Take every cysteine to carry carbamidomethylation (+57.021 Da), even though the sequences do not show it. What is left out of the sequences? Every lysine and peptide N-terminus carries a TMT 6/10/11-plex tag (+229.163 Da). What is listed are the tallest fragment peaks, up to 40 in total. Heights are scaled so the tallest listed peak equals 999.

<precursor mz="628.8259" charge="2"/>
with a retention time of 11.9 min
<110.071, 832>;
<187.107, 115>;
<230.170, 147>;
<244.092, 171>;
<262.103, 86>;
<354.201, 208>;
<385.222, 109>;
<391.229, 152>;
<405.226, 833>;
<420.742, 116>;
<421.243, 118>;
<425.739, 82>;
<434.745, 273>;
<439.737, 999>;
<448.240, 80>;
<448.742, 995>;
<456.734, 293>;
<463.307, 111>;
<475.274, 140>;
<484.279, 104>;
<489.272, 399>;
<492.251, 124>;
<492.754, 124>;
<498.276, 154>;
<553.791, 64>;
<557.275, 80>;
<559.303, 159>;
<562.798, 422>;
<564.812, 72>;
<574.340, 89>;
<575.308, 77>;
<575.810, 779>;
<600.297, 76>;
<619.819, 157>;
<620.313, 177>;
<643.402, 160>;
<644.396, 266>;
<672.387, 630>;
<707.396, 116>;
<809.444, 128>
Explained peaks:
- y2, 262.103
- b5, 559.303
- b6, 672.387
- b7, 809.444
- b7²⁺, 405.226
- b8²⁺, 448.742
- b9²⁺, 498.276
- b10²⁺, 562.798
- y2-H2O, 244.092
- b8-H2O²⁺, 439.737
- b9-H2O²⁺, 489.272
- b10-H2O²⁺, 553.791
- a6, 644.396
- prec-H2O²⁺, 619.819
- prec-NH3²⁺, 620.313
- int(SV), 187.107
- immonium H, 110.071
- whole tag, 230.170
Best match: AGSGGLHSVEN
Confidence: very strong
Also possible: none found
Modified residues: only the fixed ones
Theoretical neutral mass: 1255.6360 Da
Precursor error: +1.0 ppm
Share of listed intensity explained: 66%
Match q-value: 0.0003
Stretches of unproven order: A1-G5

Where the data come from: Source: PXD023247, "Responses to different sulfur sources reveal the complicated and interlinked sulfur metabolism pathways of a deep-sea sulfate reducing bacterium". The sample was prepared from Oceanidesulfovibrio marinus. Sample details: run type: fraction series; strain: CS1; material: cells. The digest was prepared with trypsin. Note that the data were acquired on Q Exactive Plus with HCD fragmentation.